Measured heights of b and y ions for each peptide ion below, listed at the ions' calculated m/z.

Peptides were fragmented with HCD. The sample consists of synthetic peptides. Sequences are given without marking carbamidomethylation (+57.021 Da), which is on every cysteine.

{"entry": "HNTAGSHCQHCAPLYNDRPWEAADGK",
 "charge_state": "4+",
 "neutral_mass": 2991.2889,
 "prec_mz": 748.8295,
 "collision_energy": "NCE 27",
 "peak_list": [[147.113, 7, "y1"], [204.134, 76, "y2"], [252.109, 56, "b2"], [319.161, 7, "y3"], [353.157, 4, "b3"], [433.172, 6, "b8^2"], [461.235, 5, "y5"], [497.201, 7, "b9^2"], [515.259, 12, "y9^2"], [565.731, 15, "b10^2"], [645.746, 13, "b11^2"], [667.307, 14, "y17^3"], [681.265, 19, "b12^2"], [705.306, 7, "b7"], [763.337, 5, "y19^3"], [816.394, 21, "y14^2"], [844.694, 16, "b21^3"], [851.913, 22, "y15^2"], [857.041, 5, "y22^3"], [868.373, 6, "b22^3"], [880.720, 19, "y23^3"], [914.403, 75, "y24^3"], [930.395, 100, "b24^3"], [931.928, 15, "y16^2"], [949.402, 11, "b25^3"], [952.417, 53, "y25^3"], [982.400, 6, "b17^2"], [1000.458, 16, "y17^2"]]}

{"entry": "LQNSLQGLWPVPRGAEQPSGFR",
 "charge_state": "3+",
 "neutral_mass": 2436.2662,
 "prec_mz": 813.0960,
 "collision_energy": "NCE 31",
 "peak_list": [[175.119, 30, "y1"], [242.150, 53, "b2"], [356.193, 9, "b3"], [443.225, 9, "b4"], [601.307, 28, "y11^2"], [684.367, 7, "b6"], [691.352, 12, "y6"], [699.368, 65, "y13^2"], [792.408, 68, "y14^2"], [848.950, 14, "y15^2"], [877.460, 94, "y16^2"], [941.490, 73, "y17^2"], [998.032, 29, "y18^2"], [1041.548, 31, "y19^2"], [1058.550, 9, "b20^2"], [1098.569, 100, "y20^2"]]}

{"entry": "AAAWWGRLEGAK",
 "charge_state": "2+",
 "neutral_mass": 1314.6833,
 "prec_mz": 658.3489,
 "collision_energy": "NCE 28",
 "peak_list": [[143.081, 29, "b2"], [147.113, 41, "y1"], [214.119, 27, "b3"], [218.150, 10, "y2"], [275.171, 49, "y3"], [400.198, 30, "b4"], [400.204, 30, "b7^2"], [404.214, 10, "y4"], [456.746, 1, "b8^2"], [458.754, 13, "y8^2"], [517.298, 6, "y5"], [521.267, 1, "b9^2"], [549.778, 6, "b10^2"], [551.793, 75, "y9^2"], [585.296, 3, "b11^2"], [586.277, 8, "b5"], [587.312, 100, "y10^2"], [622.830, 31, "y11^2"], [643.299, 2, "b6"], [673.399, 4, "y6"], [730.421, 67, "y7"], [799.400, 7, "b7"], [912.484, 6, "b8"], [916.500, 82, "y8"], [1041.526, 32, "b9"], [1098.548, 11, "b10"], [1102.579, 23, "y9"], [1169.585, 30, "b11"], [1173.616, 11, "y10"], [1244.653, 1, "y11"]]}

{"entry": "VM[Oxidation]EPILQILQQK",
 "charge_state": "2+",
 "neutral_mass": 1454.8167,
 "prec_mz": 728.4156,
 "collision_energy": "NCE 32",
 "peak_list": [[147.113, 9, "y1"], [247.111, 79, "b2"], [275.171, 13, "y2"], [376.154, 41, "b3"], [403.230, 16, "y3"], [435.774, 1, "y7^2"], [473.206, 3, "b4"], [516.314, 35, "y4"], [540.842, 17, "y9^2"], [586.291, 6, "b5"], [629.398, 26, "y5"], [678.881, 3, "y11^2"], [699.375, 5, "b6"], [757.457, 24, "y6"], [827.433, 3, "b7"], [870.541, 38, "y7"], [940.517, 3, "b8"], [983.625, 10, "y8"], [1053.601, 2, "b9"], [1080.678, 100, "y9"], [1209.720, 42, "y10"]]}

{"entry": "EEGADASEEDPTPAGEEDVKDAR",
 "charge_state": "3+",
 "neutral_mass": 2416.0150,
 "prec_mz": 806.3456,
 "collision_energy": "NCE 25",
 "peak_list": [[175.119, 3, "y1"], [246.156, 45, "y2"], [259.092, 17, "b2"], [294.677, 2, "y5^2"], [316.114, 10, "b3"], [352.190, 1, "y6^2"], [361.183, 5, "y3"], [387.151, 7, "b4"], [416.712, 2, "y7^2"], [481.233, 2, "y8^2"], [489.278, 4, "y4"], [502.178, 7, "b5"], [509.744, 11, "y9^2"], [573.215, 10, "b6"], [588.346, 7, "y5"], [593.789, 93, "y11^2"], [644.312, 7, "y12^2"], [660.247, 7, "b7"], [692.839, 100, "y13^2"], [703.373, 3, "y6"], [750.352, 35, "y14^2"], [789.290, 5, "b8"], [814.874, 35, "y15^2"], [832.416, 5, "y7"], [879.395, 38, "y16^2"], [918.332, 2, "b9"], [922.911, 80, "y17^2"], [958.429, 37, "y18^2"], [961.458, 3, "y8"], [1015.943, 39, "y19^2"], [1018.480, 9, "y9"], [1033.359, 9, "b10"], [1051.461, 5, "y20^2"], [1079.972, 24, "y21^2"], [1086.440, 2, "b21^2"], [1089.517, 3, "y10"], [1144.494, 1, "y22^2"], [1186.570, 24, "y11"], [1231.460, 5, "b12"], [1287.618, 2, "y12"], [1384.670, 7, "y13"], [1499.697, 1, "y14"]]}

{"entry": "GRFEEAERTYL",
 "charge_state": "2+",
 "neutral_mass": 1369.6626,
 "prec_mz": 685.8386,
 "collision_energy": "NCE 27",
 "peak_list": [[214.130, 60, "b2"], [488.236, 83, "b8^2"], [490.241, 64, "b4"], [538.760, 41, "b9^2"], [552.314, 77, "y4"], [619.283, 60, "b5"], [620.291, 83, "b10^2"], [752.394, 73, "y6"], [819.363, 64, "b7"], [881.436, 94, "y7"], [1157.547, 100, "y9"]]}

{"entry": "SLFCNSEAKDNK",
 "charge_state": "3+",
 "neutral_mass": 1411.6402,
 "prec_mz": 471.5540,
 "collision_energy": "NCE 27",
 "peak_list": [[147.113, 3, "y1"], [201.123, 21, "b2"], [252.642, 1, "y4^2"], [261.156, 19, "y2"], [288.161, 2, "y5^2"], [348.192, 1, "b3"], [376.183, 4, "y3"], [396.198, 1, "y7^2"], [453.220, 5, "y8^2"], [504.278, 2, "y4"], [508.222, 1, "b4"], [533.235, 34, "y9^2"], [575.315, 5, "y5"], [576.753, 1, "b10^2"], [606.769, 100, "y10^2"], [663.311, 2, "y11^2"], [704.357, 3, "y6"], [791.389, 4, "y7"], [905.432, 10, "y8"], [1065.463, 1, "y9"]]}

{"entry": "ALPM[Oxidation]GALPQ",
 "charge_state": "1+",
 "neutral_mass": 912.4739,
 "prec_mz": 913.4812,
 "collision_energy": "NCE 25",
 "peak_list": [[147.076, 1, "y1"], [185.128, 1, "b2"], [244.129, 10, "y2"], [282.181, 1, "b3"], [357.213, 7, "y3"], [428.250, 1, "y4"], [429.217, 2, "b4"], [485.272, 1, "y5"], [486.238, 41, "b5"], [557.275, 32, "b6"], [632.307, 1, "y6"], [670.359, 100, "b7"], [729.360, 48, "y7"], [767.412, 2, "b8"], [842.444, 1, "y8"]]}

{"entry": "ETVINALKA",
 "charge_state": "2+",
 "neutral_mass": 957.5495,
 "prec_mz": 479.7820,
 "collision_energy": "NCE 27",
 "peak_list": [[218.150, 39, "y2"], [231.098, 27, "b2"], [315.203, 11, "y6^2"], [330.166, 8, "b3"], [331.234, 15, "y3"], [364.737, 7, "y7^2"], [402.271, 24, "y4"], [415.261, 5, "y8^2"], [443.250, 2, "b4"], [516.314, 100, "y5"], [628.330, 3, "b6"], [629.398, 74, "y6"], [728.466, 42, "y7"], [741.414, 3, "b7"], [829.514, 5, "y8"]]}

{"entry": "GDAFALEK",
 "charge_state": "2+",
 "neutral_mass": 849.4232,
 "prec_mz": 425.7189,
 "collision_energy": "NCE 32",
 "peak_list": [[147.113, 77, "y1"], [173.056, 44, "b2"], [244.093, 19, "b3"], [276.155, 47, "y2"], [304.176, 6, "y5^2"], [389.239, 35, "y3"], [460.277, 100, "y4"], [607.345, 67, "y5"], [678.382, 51, "y6"]]}

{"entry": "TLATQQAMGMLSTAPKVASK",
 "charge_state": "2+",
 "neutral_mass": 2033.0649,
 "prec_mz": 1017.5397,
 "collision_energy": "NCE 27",
 "peak_list": [[215.139, 21, "b2"], [234.145, 16, "y2"], [286.176, 14, "b3"], [305.182, 53, "y3"], [404.250, 22, "y4"], [515.282, 16, "b5"], [629.398, 100, "y6"], [696.373, 41, "y14^2"], [700.435, 29, "y7"], [714.378, 30, "b7"], [801.483, 27, "y8"], [815.918, 21, "b16^2"], [824.431, 24, "y16^2"], [874.955, 62, "y17^2"], [888.515, 52, "y9"], [902.440, 17, "b9"], [910.474, 79, "y18^2"], [1001.599, 47, "y10"], [1033.480, 15, "b10"], [1132.639, 24, "y11"], [1146.565, 18, "b11"], [1189.661, 97, "y12"], [1233.597, 10, "b12"], [1320.701, 68, "y13"], [1391.739, 82, "y14"], [1519.797, 41, "y15"], [1729.898, 13, "b17"], [1800.935, 13, "b18"]]}

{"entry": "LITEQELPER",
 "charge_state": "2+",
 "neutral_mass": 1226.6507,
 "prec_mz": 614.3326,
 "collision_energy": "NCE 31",
 "peak_list": [[175.119, 7, "y1"], [227.175, 25, "b2"], [304.162, 1, "y2"], [328.223, 5, "b3"], [386.203, 3, "y6^2"], [401.214, 37, "y3"], [457.266, 1, "b4"], [501.249, 2, "y8^2"], [514.298, 21, "y4"], [585.324, 1, "b5"], [643.341, 21, "y5"], [714.367, 2, "b6"], [771.400, 36, "y6"], [900.442, 24, "y7"], [1001.490, 100, "y8"], [1114.574, 4, "y9"]]}

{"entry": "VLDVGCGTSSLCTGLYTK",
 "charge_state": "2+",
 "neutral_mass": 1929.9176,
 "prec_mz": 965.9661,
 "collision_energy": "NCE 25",
 "peak_list": [[147.113, 8, "y1"], [213.160, 23, "b2"], [248.160, 26, "y2"], [328.187, 100, "b3"], [411.224, 41, "y3"], [427.255, 25, "b4"], [484.277, 16, "b5"], [524.308, 7, "y4"], [581.329, 18, "y5"], [644.307, 14, "b6"], [644.316, 14, "y12^2"], [682.377, 21, "y6"], [701.329, 6, "b7"], [724.331, 7, "y13^2"], [752.842, 18, "y14^2"], [802.376, 39, "b8"], [842.408, 32, "y7"], [859.890, 17, "y16^2"], [889.408, 4, "b9"], [916.432, 6, "y17^2"], [955.492, 16, "y8"], [976.440, 2, "b10"], [1042.524, 22, "y9"], [1089.525, 4, "b11"], [1129.556, 36, "y10"], [1230.604, 16, "y11"], [1249.555, 2, "b12"], [1287.625, 45, "y12"], [1350.603, 1, "b13"], [1407.624, 2, "b14"], [1447.656, 23, "y13"], [1504.677, 64, "y14"], [1520.708, 4, "b15"], [1603.745, 5, "y15"], [1683.772, 2, "b16"], [1718.772, 8, "y16"], [1784.819, 1, "b17"]]}

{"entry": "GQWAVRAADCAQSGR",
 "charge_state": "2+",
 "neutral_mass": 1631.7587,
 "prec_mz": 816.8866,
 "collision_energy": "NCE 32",
 "peak_list": [[175.119, 12, "y1"], [186.087, 9, "b2"], [232.140, 3, "y2"], [319.172, 4, "y3"], [372.167, 14, "b3"], [443.204, 5, "b4"], [518.268, 3, "y5"], [542.272, 3, "b5"], [678.299, 96, "y6"], [698.373, 5, "b6"], [793.326, 4, "y7"], [840.448, 3, "b8"], [864.363, 11, "y8"], [935.400, 23, "y9"], [955.474, 100, "b9"], [1115.505, 4, "b10"], [1186.542, 4, "b11"], [1314.601, 10, "b12"]]}